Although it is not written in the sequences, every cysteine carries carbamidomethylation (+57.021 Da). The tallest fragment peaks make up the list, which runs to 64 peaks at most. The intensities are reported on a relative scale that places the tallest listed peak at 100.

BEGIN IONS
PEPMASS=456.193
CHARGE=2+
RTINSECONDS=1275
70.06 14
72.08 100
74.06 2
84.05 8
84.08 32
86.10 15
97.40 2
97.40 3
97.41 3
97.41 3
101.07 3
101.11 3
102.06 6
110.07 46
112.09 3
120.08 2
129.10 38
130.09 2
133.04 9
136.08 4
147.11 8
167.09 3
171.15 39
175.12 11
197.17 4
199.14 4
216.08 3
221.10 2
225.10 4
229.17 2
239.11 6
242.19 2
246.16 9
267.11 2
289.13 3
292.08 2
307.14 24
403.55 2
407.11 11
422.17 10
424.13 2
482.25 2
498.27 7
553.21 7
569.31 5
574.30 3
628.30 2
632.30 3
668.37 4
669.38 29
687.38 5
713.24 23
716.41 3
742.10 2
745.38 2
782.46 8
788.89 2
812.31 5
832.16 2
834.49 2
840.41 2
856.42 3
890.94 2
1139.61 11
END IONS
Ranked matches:
#1 VVCMDCK, probability 99%
Theoretical neutral mass: 910.3711 Da
Matched intensity: 55%
Cleavages seen: 6 of 6
Observed mass: 910.371 Da
Residues the ladder does not order: none
Peak annotations: [(147.11, "y1"), (307.14, "y2"), (422.17, "y3"), (553.21, "y4"), (713.24, "y5"), (812.31, "y6"), (199.14, "b2"), (129.10, "y1-18"), (130.09, "y1-17"), (289.13, "y2-18"), (171.15, "a2"), (407.11, "int(CMD)"), (72.08, "immonium V"), (84.08, "immonium K-17"), (101.11, "immonium K"), (133.04, "immonium C(cam)")]

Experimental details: Derived from Schistosoma mansoni. Sample conditions: material: esophageal fragment; time: adult, 45 days after mouse infection. Enzyme: trypsin.